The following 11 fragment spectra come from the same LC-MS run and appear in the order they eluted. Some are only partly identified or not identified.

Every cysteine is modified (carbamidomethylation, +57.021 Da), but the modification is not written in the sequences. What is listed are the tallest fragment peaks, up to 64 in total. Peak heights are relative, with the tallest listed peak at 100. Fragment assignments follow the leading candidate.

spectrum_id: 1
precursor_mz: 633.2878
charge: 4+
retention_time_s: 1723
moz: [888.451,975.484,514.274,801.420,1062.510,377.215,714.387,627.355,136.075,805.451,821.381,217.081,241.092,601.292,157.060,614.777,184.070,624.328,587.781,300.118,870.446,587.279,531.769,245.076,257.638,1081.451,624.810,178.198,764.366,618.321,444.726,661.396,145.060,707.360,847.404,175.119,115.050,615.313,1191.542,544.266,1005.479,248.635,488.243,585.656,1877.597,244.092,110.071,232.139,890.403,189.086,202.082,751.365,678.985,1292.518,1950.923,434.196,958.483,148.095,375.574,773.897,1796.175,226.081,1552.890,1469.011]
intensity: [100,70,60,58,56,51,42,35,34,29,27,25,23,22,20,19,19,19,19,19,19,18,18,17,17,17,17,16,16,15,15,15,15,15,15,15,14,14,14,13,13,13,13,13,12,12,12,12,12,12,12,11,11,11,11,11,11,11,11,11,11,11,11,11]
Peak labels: no ion series assigned
Proposed sequence: none found

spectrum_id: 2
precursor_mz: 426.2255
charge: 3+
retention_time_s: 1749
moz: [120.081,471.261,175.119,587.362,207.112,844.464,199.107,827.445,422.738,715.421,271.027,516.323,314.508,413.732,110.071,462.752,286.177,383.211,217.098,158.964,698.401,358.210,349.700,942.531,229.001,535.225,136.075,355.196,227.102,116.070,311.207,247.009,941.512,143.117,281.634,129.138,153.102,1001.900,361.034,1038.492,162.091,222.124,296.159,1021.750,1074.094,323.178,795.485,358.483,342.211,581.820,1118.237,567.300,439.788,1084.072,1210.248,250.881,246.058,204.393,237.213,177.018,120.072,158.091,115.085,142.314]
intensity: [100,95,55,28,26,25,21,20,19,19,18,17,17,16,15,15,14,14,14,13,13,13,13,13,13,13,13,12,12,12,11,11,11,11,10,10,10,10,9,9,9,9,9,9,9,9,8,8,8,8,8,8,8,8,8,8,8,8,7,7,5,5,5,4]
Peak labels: 120.081: immonium F, 158.091: y1-NH3, 175.119: y1, 199.107: int TP, 207.112: a2, 217.098: b2-H2O, 227.102: int PE, 314.508: y8^3+, 342.211: int AK[Dimethyl]N, 349.700: y6-NH3^2+, 358.210: y6^2+, 413.732: y7-H2O^2+, 422.738: y7^2+, 462.752: y8-NH3^2+, 471.261: y8^2+, 516.323: y4, 587.362: y5, 698.401: y6-NH3, 715.421: y6, 827.445: y7-NH3, 844.464: y7, 941.512: y8
Proposed sequence: FSTPEQAAK[Dimethyl]NR (confidence 0.85)
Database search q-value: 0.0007
Protein: Heterogeneous nuclear ribonucleoprotein L (Hnrnpl, Q8R081)
Location: 482-492
Protein's organism: Mus musculus

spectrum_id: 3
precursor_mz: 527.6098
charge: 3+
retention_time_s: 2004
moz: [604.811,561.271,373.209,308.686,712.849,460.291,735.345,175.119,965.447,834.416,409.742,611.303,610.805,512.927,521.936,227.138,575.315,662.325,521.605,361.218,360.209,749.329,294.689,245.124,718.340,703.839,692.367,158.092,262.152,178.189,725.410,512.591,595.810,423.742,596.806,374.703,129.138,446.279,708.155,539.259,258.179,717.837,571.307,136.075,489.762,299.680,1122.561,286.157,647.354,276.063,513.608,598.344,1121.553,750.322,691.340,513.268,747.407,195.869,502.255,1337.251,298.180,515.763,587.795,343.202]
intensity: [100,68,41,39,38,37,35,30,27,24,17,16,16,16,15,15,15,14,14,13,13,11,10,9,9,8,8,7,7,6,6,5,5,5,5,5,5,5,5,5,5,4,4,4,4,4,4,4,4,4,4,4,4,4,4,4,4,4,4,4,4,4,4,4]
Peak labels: 129.138: a1, 158.092: y1-NH3, 175.119: y1, 245.124: y2-NH3, 258.179: b2, 262.152: y2, 276.063: int CD, 299.680: b5-H2O^2+, 308.686: b5^2+, 361.218: y3, 373.209: b3, 423.742: b7^2+, 460.291: y4, 521.605: p-H2O^3+, 521.936: p-NH3^3+, 561.271: b9^2+, 575.315: y5, 595.810: y10-H2O^2+, 604.811: y10^2+, 610.805: b10^2+, 611.303: b10^2+ 13C, 662.325: y11^2+, 703.839: y12-H2O^2+, 712.849: y12^2+, 735.345: y6, 747.407: b6, 834.416: y7, 965.447: y8
Proposed sequence: [Dimethyl]-KTDSK[Dimethyl]MVCDVVSR (confidence 0.50); or K[Dimethyl]TDSK[Dimethyl]MVCDVVSR (confidence 0.40)
The site of the modification is ambiguous.
Protein: Guanine nucleotide-binding protein G(o) subunit alpha (Gnao1, P18872)
Location: 101-113
Protein's organism: Mus musculus

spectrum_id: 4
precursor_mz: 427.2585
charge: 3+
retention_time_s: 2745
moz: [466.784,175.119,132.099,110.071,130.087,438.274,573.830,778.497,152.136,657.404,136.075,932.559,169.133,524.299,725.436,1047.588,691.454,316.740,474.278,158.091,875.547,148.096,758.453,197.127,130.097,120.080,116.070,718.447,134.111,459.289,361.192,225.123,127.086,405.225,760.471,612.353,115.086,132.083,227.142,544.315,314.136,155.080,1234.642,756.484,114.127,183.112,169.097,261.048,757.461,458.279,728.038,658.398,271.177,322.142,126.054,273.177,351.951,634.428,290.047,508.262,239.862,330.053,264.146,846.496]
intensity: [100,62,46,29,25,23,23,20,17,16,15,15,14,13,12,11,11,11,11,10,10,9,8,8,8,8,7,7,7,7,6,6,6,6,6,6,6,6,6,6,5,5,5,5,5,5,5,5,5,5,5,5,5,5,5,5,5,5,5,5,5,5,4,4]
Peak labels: 127.086: int GP-CO, 134.111: b1, 155.080: int GP, 158.091: y1-NH3, 175.119: y1, 361.192: y2, 405.225: b4, 438.274: y7^2+, 458.279: y8-NH3^2+, 466.784: y8^2+, 474.278: y3, 524.299: y9^2+, 544.315: b10-H2O^2+, 573.830: y10^2+, 634.428: y4, 691.454: y5, 760.471: y6-H2O, 778.497: y6, 875.547: y7, 932.559: y8, 1047.588: y9
Proposed sequence: [Dimethyl:2H(4)]-TVDGPSGK[Dimethyl:2H(4)]LWR (confidence 0.90)
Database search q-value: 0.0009

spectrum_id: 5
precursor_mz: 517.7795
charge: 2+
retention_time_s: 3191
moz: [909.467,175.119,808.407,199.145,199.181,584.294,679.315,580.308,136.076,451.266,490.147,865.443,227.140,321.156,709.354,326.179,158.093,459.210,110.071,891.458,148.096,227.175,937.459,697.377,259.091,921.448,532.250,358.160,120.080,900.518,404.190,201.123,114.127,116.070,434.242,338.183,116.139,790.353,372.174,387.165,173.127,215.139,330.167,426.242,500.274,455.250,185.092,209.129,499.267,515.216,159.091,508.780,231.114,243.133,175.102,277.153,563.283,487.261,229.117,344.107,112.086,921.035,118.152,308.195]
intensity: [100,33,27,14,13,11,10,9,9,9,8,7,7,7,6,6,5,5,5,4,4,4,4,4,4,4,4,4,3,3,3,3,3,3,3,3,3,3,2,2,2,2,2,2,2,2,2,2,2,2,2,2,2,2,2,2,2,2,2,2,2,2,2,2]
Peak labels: 112.086: immonium R-NH3, 136.076: immonium Y, 158.093: y1-NH3, 173.127: int TV-CO, 175.119: y1, 199.145: a2, 201.123: int TV, 209.129: b2-H2O, 215.139: int EL-CO, 227.140: b2, 229.117: int VE, 243.133: int EL, 259.091: int EE, 277.153: int LY, 308.195: b3-H2O, 321.156: y2-NH3, 330.167: int TVE, 338.183: y2, 358.160: int VEE, 372.174: int EEL, 434.242: y3-NH3, 451.266: y3, 455.250: b4, 459.210: int TVEE, 563.283: y4-NH3, 580.308: y4, 584.294: b5, 697.377: b6, 709.354: y5, 891.458: y7-H2O, 909.467: y7
Proposed sequence: [Dimethyl]-PTVEELYR (confidence 0.90)
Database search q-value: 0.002
Protein: Apoptosis inhibitor 5 (Api5, O35841)
Location: 2-9
Protein's organism: Mus musculus

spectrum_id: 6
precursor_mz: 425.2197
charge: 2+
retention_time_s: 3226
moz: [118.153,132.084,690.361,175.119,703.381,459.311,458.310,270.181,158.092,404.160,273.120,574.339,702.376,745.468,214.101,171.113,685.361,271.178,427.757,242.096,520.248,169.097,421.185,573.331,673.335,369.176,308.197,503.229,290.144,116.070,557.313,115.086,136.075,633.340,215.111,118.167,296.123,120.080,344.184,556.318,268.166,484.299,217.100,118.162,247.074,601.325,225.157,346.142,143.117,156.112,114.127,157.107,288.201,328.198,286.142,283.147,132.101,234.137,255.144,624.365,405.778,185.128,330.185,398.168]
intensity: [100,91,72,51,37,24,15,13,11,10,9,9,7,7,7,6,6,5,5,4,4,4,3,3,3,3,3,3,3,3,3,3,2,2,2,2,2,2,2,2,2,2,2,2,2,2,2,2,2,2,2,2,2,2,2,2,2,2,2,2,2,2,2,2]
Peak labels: 132.084: a1, 143.117: int GL-CO, 157.107: y1-H2O, 158.092: y1-NH3, 171.113: int GL, 175.119: y1, 217.100: b2, 247.074: int MD, 270.181: int GLV, 273.120: y2-NH3, 290.144: y2, 330.185: b3, 346.142: int VMD, 404.160: y3-NH3, 421.185: y3, 503.229: y4-NH3, 520.248: y4, 633.340: y5, 673.335: y6-NH3, 690.361: y6
Proposed sequence: [Dimethyl]-MGLVMDR (confidence 0.90)
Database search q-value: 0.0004
Protein: Heterogeneous nuclear ribonucleoprotein M (Hnrnpm, Q9D0E1)
Location: 436-442
Protein's organism: Mus musculus

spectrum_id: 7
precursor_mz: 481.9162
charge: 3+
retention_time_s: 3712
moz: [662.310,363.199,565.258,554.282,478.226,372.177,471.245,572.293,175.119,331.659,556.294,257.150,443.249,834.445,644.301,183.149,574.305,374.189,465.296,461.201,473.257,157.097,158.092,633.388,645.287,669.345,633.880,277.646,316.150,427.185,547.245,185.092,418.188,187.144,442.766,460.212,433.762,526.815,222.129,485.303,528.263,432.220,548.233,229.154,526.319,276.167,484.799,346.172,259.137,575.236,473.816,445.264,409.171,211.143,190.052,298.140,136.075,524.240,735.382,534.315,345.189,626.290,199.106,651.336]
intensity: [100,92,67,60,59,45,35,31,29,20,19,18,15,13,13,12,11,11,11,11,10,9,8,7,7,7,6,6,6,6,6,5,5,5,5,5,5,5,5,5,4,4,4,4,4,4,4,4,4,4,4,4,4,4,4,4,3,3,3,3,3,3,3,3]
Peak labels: 157.097: int PS-CO, 158.092: y1-NH3, 175.119: y1, 183.149: int PI-CO, 185.092: int PS, 199.106: int TP, 211.143: int PI, 229.154: a2, 257.150: b2, 259.137: y2-NH3, 276.167: y2, 298.140: int DVT-H2O, 316.150: int DVT, 331.659: y6^2+, 345.189: y3-H2O, 346.172: y3-NH3, 363.199: y3, 372.177: b3, 443.249: a4, 460.212: y4-H2O, 461.201: y4-NH3, 471.245: b4, 478.226: y4, 547.245: y5-H2O, 548.233: y5-NH3, 554.282: b5-H2O, 565.258: y5, 572.293: b5, 644.301: y6-H2O, 645.287: y6-NH3, 651.336: b6-H2O, 662.310: y6, 669.345: b6
Proposed sequence: IE[Methyl]DVTPIPSDSTR (confidence 0.85)
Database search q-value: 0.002
Protein: Small ribosomal subunit protein uS11 (Rps14, P62264)
Location: 129-141
Protein's organism: Mus musculus

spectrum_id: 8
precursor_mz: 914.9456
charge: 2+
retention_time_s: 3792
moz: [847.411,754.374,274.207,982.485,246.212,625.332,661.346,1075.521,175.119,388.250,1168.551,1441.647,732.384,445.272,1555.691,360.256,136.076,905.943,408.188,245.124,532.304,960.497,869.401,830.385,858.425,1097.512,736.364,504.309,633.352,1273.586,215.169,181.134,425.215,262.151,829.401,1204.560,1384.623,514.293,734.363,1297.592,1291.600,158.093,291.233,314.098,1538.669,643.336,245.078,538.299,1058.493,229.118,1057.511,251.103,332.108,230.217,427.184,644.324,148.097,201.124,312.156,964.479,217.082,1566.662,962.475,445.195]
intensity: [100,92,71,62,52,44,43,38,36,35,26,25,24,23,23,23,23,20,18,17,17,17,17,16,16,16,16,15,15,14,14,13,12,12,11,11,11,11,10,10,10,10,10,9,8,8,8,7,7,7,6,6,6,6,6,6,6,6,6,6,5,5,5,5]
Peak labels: 136.076: immonium Y, 158.093: y1-NH3, 175.119: y1, 201.124: int SL, 217.082: int ES, 229.118: int DI, 245.078: int DE, 245.124: y2-NH3, 251.103: int YS, 262.151: y2, 314.098: int DES-H2O, 332.108: int DES, 408.188: y3-NH3, 425.215: y3, 445.195: int IDES, 538.299: y4, 625.332: y5, 736.364: y6-H2O, 754.374: y6, 869.401: y7, 905.943: p-H2O^2+, 964.479: y8-H2O, 982.485: y8, 1058.493: b9-NH3, 1075.521: b9, 1097.512: y9, 1204.560: b10, 1273.586: b11-H2O
Proposed sequence: SK[Methyl]NKEMDIDESLYSR (confidence 0.35); or SKNK[Methyl]EMDIDESLYSR (confidence 0.35); or SKNKE[Methyl]MDIDESLYSR (confidence 0.15)
The site of the modification is ambiguous.

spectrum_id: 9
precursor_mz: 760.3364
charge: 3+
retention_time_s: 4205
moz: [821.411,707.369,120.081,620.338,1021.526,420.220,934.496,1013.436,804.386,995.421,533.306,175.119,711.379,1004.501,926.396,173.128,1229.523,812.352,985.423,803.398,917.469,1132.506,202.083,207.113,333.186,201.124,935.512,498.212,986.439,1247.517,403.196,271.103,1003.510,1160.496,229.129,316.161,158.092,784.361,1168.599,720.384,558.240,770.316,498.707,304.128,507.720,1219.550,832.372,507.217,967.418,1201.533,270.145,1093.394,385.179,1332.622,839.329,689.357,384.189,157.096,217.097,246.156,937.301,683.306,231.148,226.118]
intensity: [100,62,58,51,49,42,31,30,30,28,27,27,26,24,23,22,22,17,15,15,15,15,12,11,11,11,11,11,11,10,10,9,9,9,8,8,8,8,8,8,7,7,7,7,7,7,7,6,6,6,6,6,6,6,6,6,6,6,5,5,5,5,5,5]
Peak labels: 120.081: immonium F, 157.096: b2, 158.092: y1-NH3, 173.128: int SL-CO, 175.119: y1, 201.124: int SL, 202.083: int NS, 226.118: b3-H3PO4, 229.129: y2-NH3, 246.156: y2, 316.161: y3-NH3, 333.186: y3, 403.196: y4-NH3, 420.220: y4, 507.217: b10-H3PO4^2+, 507.720: b10-H3PO4^2+ 13C, 533.306: y5, 620.338: y6, 683.306: b7-H3PO4, 689.357: y7-H2O, 707.369: y7, 803.398: y8-H2O, 804.386: y8-NH3, 812.352: b8-H3PO4, 821.411: y8, 917.469: y9-NH3, 926.396: b9-H3PO4, 934.496: y9, 1003.510: y10-H2O, 1004.501: y10-NH3, 1013.436: b10-H3PO4, 1021.526: y10, 1093.394: b10-H2O, 1160.496: b11-H3PO4, 1168.599: y11
Proposed sequence: GVS[Phospho]GDREENSFSLNSSISSAR (confidence 0.85)
Protein: Microtubule-associated protein 2 (Map2, P20357)
Location: 1558-1578
Protein's organism: Mus musculus

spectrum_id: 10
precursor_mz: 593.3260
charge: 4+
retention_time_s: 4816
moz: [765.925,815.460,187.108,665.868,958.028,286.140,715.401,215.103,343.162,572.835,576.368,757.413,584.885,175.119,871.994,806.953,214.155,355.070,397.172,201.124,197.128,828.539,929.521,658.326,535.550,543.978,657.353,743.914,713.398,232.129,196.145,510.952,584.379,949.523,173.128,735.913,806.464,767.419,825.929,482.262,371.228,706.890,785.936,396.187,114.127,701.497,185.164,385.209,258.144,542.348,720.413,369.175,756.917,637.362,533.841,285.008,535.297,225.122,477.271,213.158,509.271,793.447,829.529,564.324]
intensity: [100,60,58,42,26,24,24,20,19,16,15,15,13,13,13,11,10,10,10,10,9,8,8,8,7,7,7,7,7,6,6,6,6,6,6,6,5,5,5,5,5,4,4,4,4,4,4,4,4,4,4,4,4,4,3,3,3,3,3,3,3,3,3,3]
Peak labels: 173.128: int VT-CO, 175.119: y1, 185.164: int IV-CO, 187.108: a2, 201.124: int VT, 213.158: int IV, 215.103: b2, 258.144: int TVG, 286.140: int IGD, 343.162: b3, 385.209: int GDIV, 477.271: y12^3+, 510.952: y13^3+, 543.978: y14^3+, 564.324: y9-NH3^2+, 572.835: y9^2+, 637.362: y10^2+, 657.353: y11-NH3^2+, 665.868: y11^2+, 706.890: y12-NH3^2+, 715.401: y12^2+, 756.917: y13-H2O^2+, 757.413: y13-NH3^2+, 765.925: y13^2+, 806.953: y14-NH3^2+, 815.460: y14^2+, 828.539: y7, 871.994: y15^2+, 929.521: y16^2+, 958.028: y17^2+
Proposed sequence: DVQIGDIVTVGECRPLSK[Dimethyl]TVR (confidence 0.80)

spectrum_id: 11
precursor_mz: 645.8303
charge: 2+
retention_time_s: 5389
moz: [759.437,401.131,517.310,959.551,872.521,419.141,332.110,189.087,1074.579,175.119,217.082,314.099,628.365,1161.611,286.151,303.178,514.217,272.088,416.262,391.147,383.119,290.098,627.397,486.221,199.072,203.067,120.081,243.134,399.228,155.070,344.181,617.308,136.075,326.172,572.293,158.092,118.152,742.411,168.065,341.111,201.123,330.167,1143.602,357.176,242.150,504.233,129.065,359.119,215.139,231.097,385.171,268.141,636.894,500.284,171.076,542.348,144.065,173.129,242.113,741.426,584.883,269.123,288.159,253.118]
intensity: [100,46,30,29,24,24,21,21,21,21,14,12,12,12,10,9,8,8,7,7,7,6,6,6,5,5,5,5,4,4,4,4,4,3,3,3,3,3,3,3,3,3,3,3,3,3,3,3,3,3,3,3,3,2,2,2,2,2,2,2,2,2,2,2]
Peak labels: no ion series assigned
Proposed sequence: not identified

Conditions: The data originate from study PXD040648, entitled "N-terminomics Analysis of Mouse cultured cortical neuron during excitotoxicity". The biological material was derived from Mus musculus. The study asks which neuronal proteins are proteolytically processed during glutamate-induced excitotoxicity, using N-terminomics (TAILS) on cultured mouse cortical neurons. Untreated neurons and neurons treated with 100 µM glutamate, with or without 20 µM calpeptin, for 30 or 240 min were differentially dimethyl-labelled and combined 1:1, in three biological replicates. These runs appear to be fractions of a calpeptin plus glutamate, 240 min, replicate 3 mix. Sample details: strain: C57BL/6; material: primary cortical neurons (embryonic, 7 days in vitro); medium: neurobasal medium with B27; extract: N-terminal peptide enrichment (TAILS); fraction: fraction 1. Proteolysis was carried out with trypsin. The spectra come from LTQ Orbitrap, and fragmentation was by HCD.